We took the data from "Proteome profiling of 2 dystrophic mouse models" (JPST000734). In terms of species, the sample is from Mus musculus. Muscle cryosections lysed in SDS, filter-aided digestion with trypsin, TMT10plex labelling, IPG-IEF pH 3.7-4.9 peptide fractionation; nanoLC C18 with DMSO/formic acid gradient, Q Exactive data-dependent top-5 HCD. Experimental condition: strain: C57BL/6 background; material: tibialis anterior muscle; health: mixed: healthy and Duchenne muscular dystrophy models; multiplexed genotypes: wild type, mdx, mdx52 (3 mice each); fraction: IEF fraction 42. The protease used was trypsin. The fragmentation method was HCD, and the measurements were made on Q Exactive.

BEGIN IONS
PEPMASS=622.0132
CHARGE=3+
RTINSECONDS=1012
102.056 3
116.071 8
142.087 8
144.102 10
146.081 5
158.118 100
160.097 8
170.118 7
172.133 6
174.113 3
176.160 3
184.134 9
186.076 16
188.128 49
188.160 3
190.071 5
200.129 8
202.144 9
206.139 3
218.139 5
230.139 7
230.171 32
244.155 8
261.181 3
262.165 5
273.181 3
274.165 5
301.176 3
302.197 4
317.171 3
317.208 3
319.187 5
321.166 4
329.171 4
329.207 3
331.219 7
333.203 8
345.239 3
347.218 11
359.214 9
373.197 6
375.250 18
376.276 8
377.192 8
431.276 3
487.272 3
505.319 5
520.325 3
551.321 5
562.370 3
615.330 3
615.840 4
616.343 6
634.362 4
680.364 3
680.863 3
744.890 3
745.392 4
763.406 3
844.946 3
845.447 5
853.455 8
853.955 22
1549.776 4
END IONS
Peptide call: [TMT6plex]-EQQK[TMT6plex]EEEEK[TMT6plex]
Match confidence: 0.99
Formula: C71[13C]12H137N16[15N]3O28
Monoisotopic mass: 1863.0194 Da
Share of listed intensity explained: 22%
Bonds covered: 7 of 8
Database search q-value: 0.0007
Source protein: Motile sperm domain-containing protein 1 (Mospd1, Q8VEL0)
Location: 123-131
Protein's organism: Mus musculus
Measured neutral mass: 1863.018 Da
Matched peaks:
376.276  y1
505.319  y2
634.362  y3
763.406  y4
359.214  b1
487.272  b2
615.330  b3
551.321  b5++
615.840  b6++
680.364  b7++
744.890  b8++
244.155  y2-H2O++
745.392  y4-H2O
373.197  y4-H2O++
331.219  a1
616.343  parent-NH3+++
102.056  imm. E
230.171  cleaved tag
680.863  b7++ M+1